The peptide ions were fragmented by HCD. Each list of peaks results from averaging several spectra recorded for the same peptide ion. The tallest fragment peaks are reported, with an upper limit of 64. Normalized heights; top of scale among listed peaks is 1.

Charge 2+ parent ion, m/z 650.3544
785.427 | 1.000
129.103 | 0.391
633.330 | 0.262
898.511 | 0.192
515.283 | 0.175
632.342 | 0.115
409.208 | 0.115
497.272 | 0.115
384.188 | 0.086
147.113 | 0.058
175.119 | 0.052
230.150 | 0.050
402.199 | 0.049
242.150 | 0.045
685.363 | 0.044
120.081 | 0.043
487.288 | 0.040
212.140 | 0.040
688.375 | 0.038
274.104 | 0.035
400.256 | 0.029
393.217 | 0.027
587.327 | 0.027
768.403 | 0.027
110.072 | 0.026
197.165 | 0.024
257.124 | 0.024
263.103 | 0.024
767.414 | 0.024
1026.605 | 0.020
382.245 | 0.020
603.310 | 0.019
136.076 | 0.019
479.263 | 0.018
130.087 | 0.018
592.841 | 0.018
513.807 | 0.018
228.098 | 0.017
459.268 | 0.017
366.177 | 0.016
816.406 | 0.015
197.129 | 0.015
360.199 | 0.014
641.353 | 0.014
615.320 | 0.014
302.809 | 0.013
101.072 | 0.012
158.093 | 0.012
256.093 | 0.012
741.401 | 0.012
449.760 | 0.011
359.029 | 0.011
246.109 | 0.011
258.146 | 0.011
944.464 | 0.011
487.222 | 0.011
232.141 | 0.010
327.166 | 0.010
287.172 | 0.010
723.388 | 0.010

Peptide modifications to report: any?
Negative.

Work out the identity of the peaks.
175.119 y1+ +R
232.141 y2+ +G
360.199 y3+ +Q
459.268 y4+ +V
587.327 y6+ +GA
688.375 y7+ +T
785.427 y8+ +P
393.217 y8++
898.511 y9+ +L
449.760 y9++
1026.605 y10+ +K
513.807 y10++
592.841 y12++ +GT
274.104 b3+ +DGT
402.199 b4+ +K
515.283 b5+ +L
158.093 y1-NH3+
767.414 y8-H2O+
768.403 y8-NH3+
256.093 b3-H2O+
384.188 b4-H2O+
497.272 b5-H2O+
246.109 a3+
487.288 a5+
641.353 prec-H2O++
212.140 int(TK-H2O)
230.150 int(TK)
287.172 int(GTK)
327.166 int(PTGA)
400.256 int(GTKL)
101.072 imm Q

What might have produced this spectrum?
DGTKLPTGAVQGR
Estimated confidence: 99%

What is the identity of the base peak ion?
mz=785.427; ion=y8+; description=the last 8 residues (PTGAVQGR), charge 1+

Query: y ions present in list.
y1, y2, y3, y4, y6, y7, y8, y9, y10 and y12.